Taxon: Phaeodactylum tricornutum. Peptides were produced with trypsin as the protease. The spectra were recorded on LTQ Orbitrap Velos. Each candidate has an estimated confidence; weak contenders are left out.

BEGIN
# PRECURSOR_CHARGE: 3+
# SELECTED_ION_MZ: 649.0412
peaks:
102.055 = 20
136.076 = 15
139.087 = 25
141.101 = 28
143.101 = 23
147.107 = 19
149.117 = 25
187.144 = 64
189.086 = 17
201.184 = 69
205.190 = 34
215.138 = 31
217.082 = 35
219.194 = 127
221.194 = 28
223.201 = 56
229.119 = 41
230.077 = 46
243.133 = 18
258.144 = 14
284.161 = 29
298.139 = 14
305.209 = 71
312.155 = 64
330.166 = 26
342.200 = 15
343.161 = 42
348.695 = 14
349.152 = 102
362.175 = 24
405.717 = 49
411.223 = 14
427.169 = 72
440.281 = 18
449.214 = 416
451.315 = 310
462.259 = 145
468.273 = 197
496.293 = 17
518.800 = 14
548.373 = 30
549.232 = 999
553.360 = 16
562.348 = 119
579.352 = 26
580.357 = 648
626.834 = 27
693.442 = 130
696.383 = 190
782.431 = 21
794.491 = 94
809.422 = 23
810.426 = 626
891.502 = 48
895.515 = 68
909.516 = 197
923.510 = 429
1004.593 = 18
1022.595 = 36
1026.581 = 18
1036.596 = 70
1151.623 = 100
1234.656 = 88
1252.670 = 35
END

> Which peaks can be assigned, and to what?
451.315 = y1 +K[+304.2054]; 580.357 = y2 +Q[+0.9840]; 693.442 = y3 +I; 794.491 = y4 +T; 909.516 = y5 +D; 1022.595 = y6 +L; 468.273 = b1 +[+304.2054]-Y; 696.383 = b3 +ID; 810.426 = b4 +N; 923.510 = b5 +L; 1036.596 = b6 +L; 1151.623 = b7 +D; 1252.670 = b8 +T; 562.348 = y2-H2O; 891.502 = y5-H2O; 1004.593 = y6-H2O; 1234.656 = b8-H2O; 440.281 = a1; 553.360 = a2; 782.431 = a4; 895.515 = a5; 187.144 = int(TI-CO); 189.086 = int(DT-CO); 215.138 = int(TI); 217.082 = int(DT); 229.119 = int(ID); 230.077 = int(DN); 243.133 = int(IQ[+0.9840]); 312.155 = int(LDT-H2O); 330.166 = int(LDT); 342.200 = int(LLD); 343.161 = int(IDN); 136.076 = imm. Y; 305.209 = whole tag

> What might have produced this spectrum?
* [+304.2054]-YIDNLLDTIQ[+0.9840]K[+304.2054] [99%]

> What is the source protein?
ATP synthase subunit b', chloroplastic (atpF2, A0T0E8), residues 116 to 126.

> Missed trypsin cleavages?
No missed cleavages.

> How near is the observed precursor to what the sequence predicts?
The expected m/z is 649.0416, making the error -0.6 ppm.

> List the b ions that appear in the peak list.
b1, b3, b4, b5, b6, b7 and b8.